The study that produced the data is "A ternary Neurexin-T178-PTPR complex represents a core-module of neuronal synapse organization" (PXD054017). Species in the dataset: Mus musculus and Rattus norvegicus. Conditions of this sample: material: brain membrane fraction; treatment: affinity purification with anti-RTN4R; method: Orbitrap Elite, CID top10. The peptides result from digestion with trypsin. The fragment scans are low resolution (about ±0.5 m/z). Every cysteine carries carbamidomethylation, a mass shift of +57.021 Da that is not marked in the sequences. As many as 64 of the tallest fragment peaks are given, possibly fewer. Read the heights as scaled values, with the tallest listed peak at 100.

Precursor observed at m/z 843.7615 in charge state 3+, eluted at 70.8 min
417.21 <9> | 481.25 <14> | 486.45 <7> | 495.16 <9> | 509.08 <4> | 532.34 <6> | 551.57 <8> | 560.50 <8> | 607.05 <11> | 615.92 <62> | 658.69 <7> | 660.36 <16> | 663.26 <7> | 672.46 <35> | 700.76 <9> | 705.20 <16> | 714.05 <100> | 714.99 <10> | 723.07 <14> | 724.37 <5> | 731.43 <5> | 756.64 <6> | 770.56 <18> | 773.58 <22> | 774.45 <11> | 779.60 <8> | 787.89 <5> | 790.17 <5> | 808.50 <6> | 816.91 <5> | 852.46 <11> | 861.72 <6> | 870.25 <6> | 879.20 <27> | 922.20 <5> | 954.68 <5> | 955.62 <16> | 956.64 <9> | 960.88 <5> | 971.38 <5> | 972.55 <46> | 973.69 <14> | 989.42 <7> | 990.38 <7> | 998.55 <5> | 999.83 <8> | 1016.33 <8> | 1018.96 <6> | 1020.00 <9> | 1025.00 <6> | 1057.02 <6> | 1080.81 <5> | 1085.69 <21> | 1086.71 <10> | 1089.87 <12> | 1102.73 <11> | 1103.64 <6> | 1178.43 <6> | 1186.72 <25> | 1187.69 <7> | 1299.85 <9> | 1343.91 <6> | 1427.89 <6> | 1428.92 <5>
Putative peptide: [+27.9949]-VSHEENQHLQLTIQALQDELR
Posterior probability: 0.75
Other possibilities: VS[+27.9949]HEENQHLQLTIQALQDELR [0.10]; anything else [0.15]
Localization is not certain.
Ions assigned under the best match: [(417.21, "y(3)"), (481.25, "b(4)"), (495.16, "b(8)^2+"), (532.34, "y(4)"), (607.05, "b(10)-H2O^2+"), (615.92, "b(10)^2+"), (660.36, "y(5)"), (672.46, "b(11)^2+"), (714.05, "b(12)-H2O^2+"), (723.07, "b(12)^2+"), (724.37, "b(6)"), (770.56, "b(13)-H2O^2+"), (773.58, "y(6)"), (774.45, "y(6) isotope"), (779.60, "b(13)^2+"), (852.46, "b(7)"), (879.20, "b(15)^2+"), (955.62, "y(8)-NH3"), (956.64, "y(8)-NH3 isotope"), (960.88, "y(16)^2+"), (971.38, "b(8)-H2O"), (972.55, "y(8)"), (973.69, "y(8) isotope"), (989.42, "b(8)"), (999.83, "b(17)^2+"), (1016.33, "y(17)-H2O^2+"), (1057.02, "b(18)^2+"), (1085.69, "y(9)"), (1086.71, "y(9) isotope"), (1089.87, "y(18)^2+"), (1186.72, "y(10)"), (1187.69, "y(10) isotope"), (1299.85, "y(11)"), (1427.89, "y(12)"), (1428.92, "y(12) isotope")]